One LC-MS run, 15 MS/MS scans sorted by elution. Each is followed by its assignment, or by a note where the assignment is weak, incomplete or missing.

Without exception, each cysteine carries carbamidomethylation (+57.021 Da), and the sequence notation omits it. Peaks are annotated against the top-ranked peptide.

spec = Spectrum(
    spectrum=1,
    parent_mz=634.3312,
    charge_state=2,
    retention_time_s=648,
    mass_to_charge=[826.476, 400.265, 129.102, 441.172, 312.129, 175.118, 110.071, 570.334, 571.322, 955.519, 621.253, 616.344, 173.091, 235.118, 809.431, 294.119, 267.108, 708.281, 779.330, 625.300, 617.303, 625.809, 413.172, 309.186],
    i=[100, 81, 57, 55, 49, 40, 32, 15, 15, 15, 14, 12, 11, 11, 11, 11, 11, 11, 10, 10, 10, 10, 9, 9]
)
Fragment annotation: 175.118 (y(1) +R), 400.265 (y(3) +PK), 616.344 (y(5) +TD), 826.476 (y(7) +PI), 955.519 (y(8) +E), 312.129 (b(3) +SSH), 441.172 (b(4) +E), 294.119 (b(3)-H2O), 267.108 (internal HE), 110.071 (Imm-H)
Candidate peptides: {"SSHEPITDPKR as its M+1 isotope": "almost certain"}
Formula: C53H87N17O19
Matched intensity: 67%
Cleavages seen: 5 of 10

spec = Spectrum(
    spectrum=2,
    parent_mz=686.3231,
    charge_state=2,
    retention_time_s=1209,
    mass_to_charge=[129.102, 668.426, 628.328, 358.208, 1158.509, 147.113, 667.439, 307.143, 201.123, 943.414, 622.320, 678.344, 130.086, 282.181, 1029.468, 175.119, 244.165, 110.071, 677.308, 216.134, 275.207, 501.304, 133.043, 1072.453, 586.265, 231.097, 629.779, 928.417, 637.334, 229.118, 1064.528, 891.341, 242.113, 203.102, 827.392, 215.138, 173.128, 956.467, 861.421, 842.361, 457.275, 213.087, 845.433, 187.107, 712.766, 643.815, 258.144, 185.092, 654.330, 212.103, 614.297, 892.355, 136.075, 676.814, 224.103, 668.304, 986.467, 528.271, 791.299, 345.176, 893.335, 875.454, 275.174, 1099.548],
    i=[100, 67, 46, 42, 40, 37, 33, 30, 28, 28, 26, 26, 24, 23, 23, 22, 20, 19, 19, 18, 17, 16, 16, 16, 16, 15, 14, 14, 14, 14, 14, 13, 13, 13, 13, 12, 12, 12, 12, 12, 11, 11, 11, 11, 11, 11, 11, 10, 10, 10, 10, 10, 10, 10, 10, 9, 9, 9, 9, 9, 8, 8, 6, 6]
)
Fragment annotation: 147.113 (y(1) +K), 275.207 (y(2) +K), 501.304 (y(4) +PE), 668.304 (y(5) +S(ph)), 842.361 (y(7) +SS), 943.414 (y(8) +T), 1072.453 (y(9) +E), 586.265 (y(10)++ +V), 629.779 (y(11)++ +S), 201.123 (b(2) +LS), 129.102 (y(1)-H2O), 130.086 (y(1)-NH3), 845.433 (y(8)-H3PO4), 282.181 (b(3)-H2O), 173.128 (a(2)), 637.334 (prec-H3PO4++), 677.308 (prec-H2O++)
Candidate peptides: {"LSVETSSS(ph)PEKK": "highly likely"}
Formula: C54H95N14O25P
Error: -1.0 ppm
Matched intensity: 34%
Cleavages seen: 9 of 11
Protein match: Golgi resident protein GCP60 (100121026, A0A7M7G640)
Organism: Nasonia vitripennis

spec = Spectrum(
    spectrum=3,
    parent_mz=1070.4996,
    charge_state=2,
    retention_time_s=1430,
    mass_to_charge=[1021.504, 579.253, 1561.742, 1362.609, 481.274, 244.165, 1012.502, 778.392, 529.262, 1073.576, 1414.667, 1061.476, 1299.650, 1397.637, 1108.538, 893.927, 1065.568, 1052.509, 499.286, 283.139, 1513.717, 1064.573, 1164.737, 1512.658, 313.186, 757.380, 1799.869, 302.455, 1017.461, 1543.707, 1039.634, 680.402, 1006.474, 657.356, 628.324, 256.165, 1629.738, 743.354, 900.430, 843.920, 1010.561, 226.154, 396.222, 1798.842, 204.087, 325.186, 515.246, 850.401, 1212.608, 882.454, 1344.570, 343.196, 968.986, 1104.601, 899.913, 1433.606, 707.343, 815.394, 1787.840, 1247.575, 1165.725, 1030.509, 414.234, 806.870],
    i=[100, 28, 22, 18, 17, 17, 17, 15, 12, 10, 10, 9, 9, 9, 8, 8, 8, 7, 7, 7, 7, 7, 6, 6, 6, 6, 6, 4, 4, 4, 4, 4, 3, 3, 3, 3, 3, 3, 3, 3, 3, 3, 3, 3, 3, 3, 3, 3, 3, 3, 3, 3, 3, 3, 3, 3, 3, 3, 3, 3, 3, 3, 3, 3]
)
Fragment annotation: 244.165 (y(2) +PK), 579.253 (y(5) +PAS(ph)), 707.343 (y(6) +K), 778.392 (y(7) +A), 1108.538 (y(10) +KSD), 1397.637 (y(13) +SSD), 1512.658 (y(14) +D), 256.165 (b(3) +AAI), 343.196 (b(4) +S), 414.234 (b(5) +A), 529.262 (b(6) +D), 628.324 (b(7) +V), 743.354 (b(8) +D), 1247.575 (b(13)), 1362.609 (b(14) +D), 1561.742 (b(16) +AK), 226.154 (y(2)-H2O), 313.186 (y(3)-H3PO4), 481.274 (y(5)-H3PO4), 680.402 (y(7)-H3PO4), 1010.561 (y(10)-H3PO4), 1212.608 (y(12)-H3PO4), 1299.650 (y(13)-H3PO4), 1414.667 (y(14)-H3PO4), 757.380 (y(15)-H3PO4++), 850.401 (y(17)-H3PO4++), 893.927 (y(18)-H3PO4++), 325.186 (b(4)-H2O), 396.222 (b(5)-H2O), 1543.707 (b(16)-H2O), 1798.842 (b(19)-H3PO4), 899.913 (b(19)-H3PO4++), 1021.504 (prec-H3PO4++), 1061.476 (prec-H2O++)
Candidate peptides: {"AAISADVDSSDKSDAKPAS(ph)PK": "almost certain"}
Formula: C85H143N24O38P
Error: +5.3 ppm
Matched intensity: 71%
Cleavages seen: 12 of 20

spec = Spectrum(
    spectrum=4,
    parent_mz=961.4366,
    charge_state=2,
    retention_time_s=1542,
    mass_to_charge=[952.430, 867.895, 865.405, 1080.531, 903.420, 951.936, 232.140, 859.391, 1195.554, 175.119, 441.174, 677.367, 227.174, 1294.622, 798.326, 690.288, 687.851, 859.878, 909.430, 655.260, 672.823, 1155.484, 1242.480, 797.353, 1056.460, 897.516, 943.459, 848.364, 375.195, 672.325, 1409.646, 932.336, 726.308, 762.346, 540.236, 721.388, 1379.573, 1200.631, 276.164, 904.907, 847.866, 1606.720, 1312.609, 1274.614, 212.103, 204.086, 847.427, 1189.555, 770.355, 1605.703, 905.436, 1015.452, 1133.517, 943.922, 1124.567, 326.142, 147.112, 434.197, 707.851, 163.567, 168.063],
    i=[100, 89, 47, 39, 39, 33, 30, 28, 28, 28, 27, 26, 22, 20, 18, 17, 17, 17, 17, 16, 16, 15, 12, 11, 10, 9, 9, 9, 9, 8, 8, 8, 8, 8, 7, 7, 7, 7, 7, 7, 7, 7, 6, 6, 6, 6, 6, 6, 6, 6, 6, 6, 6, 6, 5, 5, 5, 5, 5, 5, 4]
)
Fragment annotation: 175.119 (y(1) +R), 375.195 (y(3) +AE), 865.405 (y(7)), 952.430 (y(8) +S), 1080.531 (y(9) +K), 1195.554 (y(10) +D), 1294.622 (y(11) +V), 1409.646 (y(12) +D), 762.346 (y(13)++ +N), 867.895 (y(15)++ +PN), 903.420 (y(16)++ +A), 726.308 (b(7)), 1056.460 (b(10) +DKS), 848.364 (y(7)-NH3), 859.391 (y(15)-NH3++), 951.936 (prec-H2O++), 212.103 (internal PN), 326.142 (internal PNN), 441.174 (internal PNND), 540.236 (internal PNNDV)
Candidate peptides: {"DAPNNDVDKSPTYEAER as its M+1 isotope": "almost certain"}
Formula: C79H121N23O33
Matched intensity: 57%
Cleavages seen: 11 of 16

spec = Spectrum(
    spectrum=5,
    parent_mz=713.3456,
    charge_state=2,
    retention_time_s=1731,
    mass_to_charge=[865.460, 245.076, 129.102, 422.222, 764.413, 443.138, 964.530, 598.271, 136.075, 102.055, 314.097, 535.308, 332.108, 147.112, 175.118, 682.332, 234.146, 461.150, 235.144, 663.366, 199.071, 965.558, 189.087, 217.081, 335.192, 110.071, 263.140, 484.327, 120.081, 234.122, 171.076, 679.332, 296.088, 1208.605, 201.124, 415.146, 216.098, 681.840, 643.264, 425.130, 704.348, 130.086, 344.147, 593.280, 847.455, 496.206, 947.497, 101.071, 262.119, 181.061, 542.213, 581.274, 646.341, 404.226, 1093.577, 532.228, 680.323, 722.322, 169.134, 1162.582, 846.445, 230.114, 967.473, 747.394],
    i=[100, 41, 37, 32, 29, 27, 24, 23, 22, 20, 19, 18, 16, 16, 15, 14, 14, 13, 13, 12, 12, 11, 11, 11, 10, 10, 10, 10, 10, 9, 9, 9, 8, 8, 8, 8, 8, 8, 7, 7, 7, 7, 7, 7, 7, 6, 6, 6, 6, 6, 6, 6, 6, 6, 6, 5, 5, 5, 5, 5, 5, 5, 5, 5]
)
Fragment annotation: 147.112 (y(1) +K), 234.146 (y(2) +S), 335.192 (y(3) +T), 422.222 (y(4) +S), 535.308 (y(5) +I), 663.366 (y(6) +Q), 764.413 (y(7) +T), 865.460 (y(8) +T), 964.530 (y(9) +V), 1093.577 (y(10) +E), 1208.605 (y(11) +D), 217.081 (b(2) +ES), 332.108 (b(3) +D), 461.150 (b(4) +E), 129.102 (y(1)-H2O), 130.086 (y(1)-NH3), 646.341 (y(6)-NH3), 747.394 (y(7)-NH3), 847.455 (y(8)-H2O), 947.497 (y(9)-NH3), 199.071 (b(2)-H2O), 314.097 (b(3)-H2O), 443.138 (b(4)-H2O), 542.213 (b(5)-H2O), 102.055 (a(1)), 189.087 (a(2)), 201.124 (internal VT), 230.114 (internal TQ), 245.076 (internal DE), 344.147 (internal DEV), 101.071 (Imm-Q)
Candidate peptides: {"ESDEVTTQISTSK as its M+1 isotope": "almost certain"}
Formula: C57H97N15O27
Matched intensity: 65%
Cleavages seen: 11 of 12

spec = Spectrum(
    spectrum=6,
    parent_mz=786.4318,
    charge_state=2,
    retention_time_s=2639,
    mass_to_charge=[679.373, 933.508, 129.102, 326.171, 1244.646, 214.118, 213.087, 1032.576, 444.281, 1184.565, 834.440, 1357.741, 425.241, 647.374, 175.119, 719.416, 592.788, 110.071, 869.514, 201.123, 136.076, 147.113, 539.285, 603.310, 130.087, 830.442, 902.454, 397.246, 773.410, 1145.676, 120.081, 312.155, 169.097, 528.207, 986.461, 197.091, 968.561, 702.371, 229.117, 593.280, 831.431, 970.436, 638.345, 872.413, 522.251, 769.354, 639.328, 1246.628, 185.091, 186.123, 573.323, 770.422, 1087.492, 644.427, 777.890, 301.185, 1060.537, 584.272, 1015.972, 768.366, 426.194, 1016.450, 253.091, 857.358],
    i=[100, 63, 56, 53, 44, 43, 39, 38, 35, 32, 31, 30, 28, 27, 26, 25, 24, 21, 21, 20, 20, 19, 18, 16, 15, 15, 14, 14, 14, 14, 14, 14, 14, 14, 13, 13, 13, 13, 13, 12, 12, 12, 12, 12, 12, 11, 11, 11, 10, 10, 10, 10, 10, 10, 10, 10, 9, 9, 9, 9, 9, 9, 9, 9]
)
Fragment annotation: 147.113 (y(1) +K), 444.281 (y(4) +PSL), 719.416 (y(6) +M(ox)K), 834.440 (y(7) +D), 933.508 (y(8) +V), 1032.576 (y(9) +V), 1357.741 (y(12) +PDL), 679.373 (y(12)++), 214.118 (b(2) +VN), 426.194 (b(4) +PD), 539.285 (b(5) +L), 638.345 (b(6) +V), 129.102 (y(1)-H2O), 130.087 (y(1)-NH3), 869.514 (y(8)-CH4SO), 647.374 (y(12)-CH4SO++), 197.091 (b(2)-NH3), 522.251 (b(5)-NH3), 186.123 (a(2)), 326.171 (internal PDL), 425.241 (internal PDLV)
Candidate peptides: {"VNPDLVVDM(ox)KPSLK as its M+1 isotope": "almost certain"}
Formula: C69H119N17O22S
Matched intensity: 51%
Cleavages seen: 8 of 13

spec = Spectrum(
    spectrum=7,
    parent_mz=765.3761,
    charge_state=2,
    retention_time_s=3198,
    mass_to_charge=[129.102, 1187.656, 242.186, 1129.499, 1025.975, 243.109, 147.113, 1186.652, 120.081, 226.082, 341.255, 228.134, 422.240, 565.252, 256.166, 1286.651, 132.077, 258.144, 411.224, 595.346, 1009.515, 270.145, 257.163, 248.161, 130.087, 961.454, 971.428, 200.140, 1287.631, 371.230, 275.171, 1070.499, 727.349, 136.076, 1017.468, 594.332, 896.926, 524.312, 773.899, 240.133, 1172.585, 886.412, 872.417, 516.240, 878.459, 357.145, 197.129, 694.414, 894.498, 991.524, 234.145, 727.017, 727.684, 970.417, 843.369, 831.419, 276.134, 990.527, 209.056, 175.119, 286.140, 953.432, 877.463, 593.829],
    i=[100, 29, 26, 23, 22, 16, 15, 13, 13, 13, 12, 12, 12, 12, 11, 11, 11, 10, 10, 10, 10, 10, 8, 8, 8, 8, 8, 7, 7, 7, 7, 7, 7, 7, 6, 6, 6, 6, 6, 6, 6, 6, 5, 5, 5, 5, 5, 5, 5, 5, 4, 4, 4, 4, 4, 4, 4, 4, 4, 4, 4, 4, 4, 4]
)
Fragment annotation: 147.113 (y(1) +K), 248.161 (y(2) +T), 411.224 (y(3) +Y), 524.312 (y(4) +L), 595.346 (y(5) +A), 694.414 (y(6) +V), 894.498 (y(8) +EA), 1009.515 (y(9) +D), 1172.585 (y(10) +Y), 243.109 (b(2) +NQ), 129.102 (y(1)-H2O), 130.087 (y(1)-NH3), 877.463 (y(8)-NH3), 226.082 (b(2)-NH3), 136.076 (Imm-Y), 878.459 (y(8)-NH3 isotope)
Candidate peptides: {"NQNYDEAVALYTK as its M+1 isotope": "highly likely"}
Formula: C67H101N17O24
Matched intensity: 36%
Cleavages seen: 10 of 12
Protein match: Serine/threonine-protein phosphatase 5 (100119577, A0A7M7J009)
Organism: Nasonia vitripennis

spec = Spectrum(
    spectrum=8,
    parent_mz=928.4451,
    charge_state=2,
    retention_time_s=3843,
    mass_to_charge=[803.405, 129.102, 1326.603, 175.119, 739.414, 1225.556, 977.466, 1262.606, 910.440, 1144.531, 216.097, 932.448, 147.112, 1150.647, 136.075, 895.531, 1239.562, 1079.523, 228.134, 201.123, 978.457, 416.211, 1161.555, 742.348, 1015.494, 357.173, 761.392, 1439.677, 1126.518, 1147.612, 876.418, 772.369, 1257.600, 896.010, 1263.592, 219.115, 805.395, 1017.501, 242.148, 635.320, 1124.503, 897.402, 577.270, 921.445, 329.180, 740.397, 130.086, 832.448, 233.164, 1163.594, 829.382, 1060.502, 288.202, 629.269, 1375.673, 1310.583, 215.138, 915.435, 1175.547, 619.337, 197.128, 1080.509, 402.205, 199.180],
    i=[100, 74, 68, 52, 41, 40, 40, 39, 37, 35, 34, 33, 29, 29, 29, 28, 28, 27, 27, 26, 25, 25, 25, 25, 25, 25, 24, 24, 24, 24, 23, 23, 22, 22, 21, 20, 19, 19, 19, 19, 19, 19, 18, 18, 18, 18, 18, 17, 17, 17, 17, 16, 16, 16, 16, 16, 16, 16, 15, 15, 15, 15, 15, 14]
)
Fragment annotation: 175.119 (y(1) +R), 288.202 (y(2) +L), 577.270 (y(4) +CE), 761.392 (y(6) +AL), 876.418 (y(7) +D), 977.466 (y(8) +T), 1124.503 (y(9) +M(ox)), 1225.556 (y(10) +T), 1326.603 (y(11) +T), 1439.677 (y(12) +L), 201.123 (b(2) +LS), 416.211 (b(4) +SQ), 1060.502 (y(9)-CH4SO), 1161.555 (y(10)-CH4SO), 1262.606 (y(11)-CH4SO), 1375.673 (y(12)-CH4SO), 329.180 (internal SQL)
Candidate peptides: {"LSSQLTTM(ox)TDALCELR as its M+1 isotope": "highly likely"}
Formula: C75H131N21O29S2
Matched intensity: 30%
Cleavages seen: 11 of 15

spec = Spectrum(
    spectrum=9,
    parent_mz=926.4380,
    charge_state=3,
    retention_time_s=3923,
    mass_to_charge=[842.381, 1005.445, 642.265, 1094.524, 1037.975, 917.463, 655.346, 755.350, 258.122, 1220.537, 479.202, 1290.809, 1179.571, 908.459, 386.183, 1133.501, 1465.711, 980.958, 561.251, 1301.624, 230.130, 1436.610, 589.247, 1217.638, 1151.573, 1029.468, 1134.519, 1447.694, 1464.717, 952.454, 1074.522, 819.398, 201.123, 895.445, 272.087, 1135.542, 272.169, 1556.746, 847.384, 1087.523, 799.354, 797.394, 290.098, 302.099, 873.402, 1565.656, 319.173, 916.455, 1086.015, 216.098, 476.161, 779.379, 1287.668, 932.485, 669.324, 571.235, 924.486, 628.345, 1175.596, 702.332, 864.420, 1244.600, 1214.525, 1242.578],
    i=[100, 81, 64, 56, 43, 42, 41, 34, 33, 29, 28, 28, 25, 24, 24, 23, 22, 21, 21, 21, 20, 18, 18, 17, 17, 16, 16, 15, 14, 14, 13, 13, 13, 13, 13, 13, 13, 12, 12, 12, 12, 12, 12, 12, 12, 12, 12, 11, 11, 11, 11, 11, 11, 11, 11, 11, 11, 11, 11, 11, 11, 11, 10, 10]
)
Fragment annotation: 319.173 (y(3) +SGR), 479.202 (y(4) +C), 642.265 (y(5) +Y), 755.350 (y(6) +I), 842.381 (y(7) +S), 1005.445 (y(8) +Y), 1133.501 (y(9) +Q), 1220.537 (y(10) +S), 1436.610 (y(12) +SE), 1565.656 (y(13) +E), 847.384 (y(14)++ +K), 952.454 (y(16)++ +PI), 980.958 (y(17)++ +G), 1037.975 (y(18)++ +N), 1094.524 (y(19)++ +L), 1179.571 (y(21)++ +GI), 1301.624 (y(23)++ +DE), 290.098 (b(3) +SSD), 476.161 (b(5) +EG), 589.247 (b(6) +I), 702.332 (b(7) +L), 873.402 (b(9) +NG), 1556.746 (b(15)), 1029.468 (y(18)-NH3++), 1086.015 (y(19)-NH3++), 272.087 (b(3)-H2O), 571.235 (b(6)-H2O), 799.354 (b(8)-NH3), 561.251 (a(6)), 201.123 (internal SI), 216.098 (internal SQ), 302.099 (internal DEG)
Candidate peptides: {"SSDEGILNGPIKESESQYSIYCSGR as its M+1 isotope": "almost certain"}
Formula: C116H182N32O45S
Matched intensity: 60%
Cleavages seen: 19 of 24
Protein match: PAT complex subunit CCDC47 (100120546, A0A7M7HIU4)
Organism: Nasonia vitripennis

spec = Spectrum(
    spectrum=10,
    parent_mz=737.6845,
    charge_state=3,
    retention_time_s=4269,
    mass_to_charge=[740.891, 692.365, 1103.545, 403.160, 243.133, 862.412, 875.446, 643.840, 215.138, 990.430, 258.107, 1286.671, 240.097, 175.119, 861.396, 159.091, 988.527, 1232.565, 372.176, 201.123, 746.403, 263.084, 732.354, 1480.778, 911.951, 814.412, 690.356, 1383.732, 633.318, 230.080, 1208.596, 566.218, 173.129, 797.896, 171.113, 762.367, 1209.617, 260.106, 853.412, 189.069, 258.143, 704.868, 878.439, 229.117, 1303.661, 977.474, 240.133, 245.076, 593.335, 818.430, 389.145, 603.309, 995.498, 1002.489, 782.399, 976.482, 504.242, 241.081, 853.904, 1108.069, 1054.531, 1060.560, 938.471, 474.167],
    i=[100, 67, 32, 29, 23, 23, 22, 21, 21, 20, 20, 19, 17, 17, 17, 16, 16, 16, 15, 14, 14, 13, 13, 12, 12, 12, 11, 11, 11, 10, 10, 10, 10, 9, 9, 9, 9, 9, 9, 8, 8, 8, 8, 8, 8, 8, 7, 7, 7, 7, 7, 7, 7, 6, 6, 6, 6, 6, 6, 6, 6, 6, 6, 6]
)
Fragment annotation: none made
Candidate peptides: no peptide assigned

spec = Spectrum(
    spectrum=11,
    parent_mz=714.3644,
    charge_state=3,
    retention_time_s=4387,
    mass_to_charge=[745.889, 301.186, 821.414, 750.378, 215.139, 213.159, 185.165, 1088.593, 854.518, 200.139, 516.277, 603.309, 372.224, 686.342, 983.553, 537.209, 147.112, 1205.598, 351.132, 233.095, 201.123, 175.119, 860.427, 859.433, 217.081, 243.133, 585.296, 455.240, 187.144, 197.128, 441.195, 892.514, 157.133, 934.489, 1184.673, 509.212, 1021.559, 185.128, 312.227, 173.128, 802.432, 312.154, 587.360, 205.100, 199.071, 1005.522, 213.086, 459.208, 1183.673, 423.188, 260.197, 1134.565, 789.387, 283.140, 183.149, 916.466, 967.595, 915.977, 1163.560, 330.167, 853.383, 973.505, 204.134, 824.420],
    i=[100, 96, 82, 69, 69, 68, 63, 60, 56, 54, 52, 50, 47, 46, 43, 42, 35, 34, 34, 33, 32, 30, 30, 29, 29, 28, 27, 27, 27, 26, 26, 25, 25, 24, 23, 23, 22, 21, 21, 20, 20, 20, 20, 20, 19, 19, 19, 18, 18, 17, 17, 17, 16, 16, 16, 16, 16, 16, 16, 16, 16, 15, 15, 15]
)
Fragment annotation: 147.112 (y(1) +K), 516.277 (y(5)), 603.309 (y(6) +S), 750.378 (y(7) +F), 821.414 (y(8) +A), 934.489 (y(9) +L), 233.095 (b(2) +TM), 853.383 (b(8)), 1134.565 (b(11) +PLA), 1205.598 (b(12) +A), 585.296 (y(6)-H2O), 205.100 (a(2))
Candidate peptides: {"TMIPAHDSPLAALAFSPNGTK as its M+2 isotope": "highly likely"}
Formula: C95H151N25O29S
Matched intensity: 22%
Cleavages seen: 9 of 20

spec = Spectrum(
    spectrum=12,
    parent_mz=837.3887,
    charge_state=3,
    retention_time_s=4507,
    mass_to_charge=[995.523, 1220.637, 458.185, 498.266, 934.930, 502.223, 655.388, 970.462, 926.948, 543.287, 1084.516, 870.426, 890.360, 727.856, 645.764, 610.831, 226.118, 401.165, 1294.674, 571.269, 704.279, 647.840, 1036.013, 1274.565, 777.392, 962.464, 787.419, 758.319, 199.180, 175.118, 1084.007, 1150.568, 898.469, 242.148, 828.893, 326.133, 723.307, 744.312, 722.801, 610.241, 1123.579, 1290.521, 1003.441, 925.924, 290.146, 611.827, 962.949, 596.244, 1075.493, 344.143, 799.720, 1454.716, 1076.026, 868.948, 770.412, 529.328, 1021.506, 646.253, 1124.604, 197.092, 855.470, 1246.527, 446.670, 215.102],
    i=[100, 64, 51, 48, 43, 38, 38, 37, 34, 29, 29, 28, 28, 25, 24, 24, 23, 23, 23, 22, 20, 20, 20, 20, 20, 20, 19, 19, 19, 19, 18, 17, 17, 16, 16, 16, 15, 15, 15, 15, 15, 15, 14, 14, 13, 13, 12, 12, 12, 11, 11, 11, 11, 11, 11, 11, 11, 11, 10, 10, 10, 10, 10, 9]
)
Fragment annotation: none made
Candidate peptides: no peptide assigned

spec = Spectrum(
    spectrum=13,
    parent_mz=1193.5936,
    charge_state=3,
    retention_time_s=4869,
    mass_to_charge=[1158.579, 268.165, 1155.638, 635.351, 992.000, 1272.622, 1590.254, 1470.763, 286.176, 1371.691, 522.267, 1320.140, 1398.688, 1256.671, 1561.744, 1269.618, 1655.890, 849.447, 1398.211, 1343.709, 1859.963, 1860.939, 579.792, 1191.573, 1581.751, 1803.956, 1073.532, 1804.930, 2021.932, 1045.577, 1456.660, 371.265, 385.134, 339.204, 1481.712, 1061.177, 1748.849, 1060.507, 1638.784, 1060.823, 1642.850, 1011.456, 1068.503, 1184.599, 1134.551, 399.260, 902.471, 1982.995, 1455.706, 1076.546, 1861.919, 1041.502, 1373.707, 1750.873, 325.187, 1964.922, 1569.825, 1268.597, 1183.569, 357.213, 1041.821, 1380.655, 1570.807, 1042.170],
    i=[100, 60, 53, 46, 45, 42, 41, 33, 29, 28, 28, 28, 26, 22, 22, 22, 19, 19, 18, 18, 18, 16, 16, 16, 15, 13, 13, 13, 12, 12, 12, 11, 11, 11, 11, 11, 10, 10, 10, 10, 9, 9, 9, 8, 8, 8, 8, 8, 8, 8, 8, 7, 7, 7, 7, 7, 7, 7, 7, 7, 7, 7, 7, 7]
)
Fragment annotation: 522.267 (y(4)), 635.351 (y(5) +I), 849.447 (y(7) +VD), 1158.579 (y(10) +PPD), 579.792 (y(10)++), 1272.622 (y(11) +N), 1371.691 (y(12) +V), 1470.763 (y(13) +V), 1569.825 (y(14) +V), 902.471 (y(16)++ +PH), 1076.546 (y(19)++ +NFS), 1191.573 (y(21)++ +DD), 1269.618 (y(23)++ +GV), 1320.140 (y(24)++ +T), 1455.706 (y(27)++ +DGV), 1561.744 (y(29)++ +PD), 1590.254 (y(30)++ +G), 286.176 (b(3) +VSV), 399.260 (b(4) +I), 1581.751 (y(30)-NH3++), 268.165 (b(3)-H2O), 371.265 (a(4)), 357.213 (internal SVIG), 385.134 (internal GPDD)
Candidate peptides: {"VSVIGPDDGVTGVDDNFSPHVVVNPPDVDIPYSR as its M+1 isotope": "almost certain"}
Formula: C158H241N41O54
Matched intensity: 54%
Cleavages seen: 17 of 33

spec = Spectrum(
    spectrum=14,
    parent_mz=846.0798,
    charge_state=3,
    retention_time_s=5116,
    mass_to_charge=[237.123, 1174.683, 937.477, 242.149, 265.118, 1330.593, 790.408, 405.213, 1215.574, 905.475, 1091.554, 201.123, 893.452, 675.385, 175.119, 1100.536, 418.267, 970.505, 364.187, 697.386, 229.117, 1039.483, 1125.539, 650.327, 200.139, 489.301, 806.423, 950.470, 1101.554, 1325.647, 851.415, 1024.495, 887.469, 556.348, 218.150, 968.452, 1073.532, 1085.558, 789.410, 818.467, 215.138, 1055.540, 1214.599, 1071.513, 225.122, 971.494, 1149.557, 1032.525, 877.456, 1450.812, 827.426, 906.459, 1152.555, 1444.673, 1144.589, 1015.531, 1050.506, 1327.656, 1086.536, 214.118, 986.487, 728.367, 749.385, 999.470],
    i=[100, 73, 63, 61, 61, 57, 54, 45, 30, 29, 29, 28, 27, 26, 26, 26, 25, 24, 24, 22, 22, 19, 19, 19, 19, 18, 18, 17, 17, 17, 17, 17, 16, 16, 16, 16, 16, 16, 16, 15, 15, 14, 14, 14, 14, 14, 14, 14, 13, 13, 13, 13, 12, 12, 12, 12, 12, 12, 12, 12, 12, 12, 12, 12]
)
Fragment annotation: 218.150 (y(2) +AK), 418.267 (y(4) +SL), 489.301 (y(5) +A), 675.385 (y(6) +W), 790.408 (y(7) +D), 937.477 (y(8) +F), 1100.536 (y(9) +Y), 1215.574 (y(10) +D), 1330.593 (y(11) +D), 1050.506 (y(18)++), 265.118 (b(2) +TY), 364.187 (b(3) +V), 905.475 (b(9)), 1091.554 (b(10) +W), 200.139 (y(2)-H2O), 201.123 (y(2)-NH3), 887.469 (b(9)-H2O), 1073.532 (b(10)-H2O), 237.123 (a(2)), 229.117 (internal LD)
Candidate peptides: {"TYVAKPASSWLDDYFDWASLAK as its M+2 isotope": "almost certain"}
Formula: C120H168N26O35
Matched intensity: 45%
Cleavages seen: 14 of 21

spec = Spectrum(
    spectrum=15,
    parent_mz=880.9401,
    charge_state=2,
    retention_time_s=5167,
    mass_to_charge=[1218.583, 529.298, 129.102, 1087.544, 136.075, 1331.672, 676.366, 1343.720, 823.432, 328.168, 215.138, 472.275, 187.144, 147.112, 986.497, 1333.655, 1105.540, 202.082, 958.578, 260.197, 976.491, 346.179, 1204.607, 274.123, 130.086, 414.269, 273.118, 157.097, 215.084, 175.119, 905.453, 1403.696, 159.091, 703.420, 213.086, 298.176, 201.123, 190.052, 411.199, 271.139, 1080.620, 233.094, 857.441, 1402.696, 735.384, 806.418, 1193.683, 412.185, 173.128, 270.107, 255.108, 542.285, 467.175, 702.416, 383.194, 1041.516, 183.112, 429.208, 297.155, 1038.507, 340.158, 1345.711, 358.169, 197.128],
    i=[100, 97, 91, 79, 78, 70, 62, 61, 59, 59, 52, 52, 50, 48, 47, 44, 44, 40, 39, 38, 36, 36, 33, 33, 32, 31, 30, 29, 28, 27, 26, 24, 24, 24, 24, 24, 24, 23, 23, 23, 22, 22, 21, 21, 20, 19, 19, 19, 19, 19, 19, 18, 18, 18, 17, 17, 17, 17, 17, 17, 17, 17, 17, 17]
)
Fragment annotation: 147.112 (y(1) +K), 260.197 (y(2) +L), 472.275 (y(4) +PD), 529.298 (y(5) +G), 676.366 (y(6) +F), 823.432 (y(7) +F), 986.497 (y(8) +Y), 1087.544 (y(9) +T), 1218.583 (y(10) +M), 1331.672 (y(11) +L), 1402.696 (y(12) +A), 157.097 (b(2) +GV), 271.139 (b(3) +N), 358.169 (b(4) +S), 429.208 (b(5) +A), 542.285 (b(6) +L), 130.086 (y(1)-NH3), 340.158 (b(4)-H2O), 411.199 (b(5)-H2O), 412.185 (b(5)-NH3), 129.102 (a(2)), 202.082 (internal NS), 213.086 (internal PD), 215.084 (internal MT-H2O), 233.094 (internal MT), 255.108 (internal NSA-H2O), 270.107 (internal GPD), 273.118 (internal NSA), 328.168 (internal LMT-H2O), 346.179 (internal LMT), 383.194 (internal GPDL), 136.075 (Imm-Y), 1403.696 (y(12) isotope)
Candidate peptides: {"GVNSALMTYFFGPDLK as its M+1 isotope": "almost certain"}
Formula: C82H122N18O23S
Matched intensity: 61%
Cleavages seen: 13 of 15

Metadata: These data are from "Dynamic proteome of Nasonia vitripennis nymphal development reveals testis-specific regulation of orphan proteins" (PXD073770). Sample source (organism): Nasonia vitripennis. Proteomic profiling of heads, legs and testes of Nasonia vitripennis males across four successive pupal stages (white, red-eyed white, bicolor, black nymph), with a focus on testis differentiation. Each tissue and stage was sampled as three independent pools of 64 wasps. Peptides were produced with trypsin as the protease. The instrument was Q Exactive HF.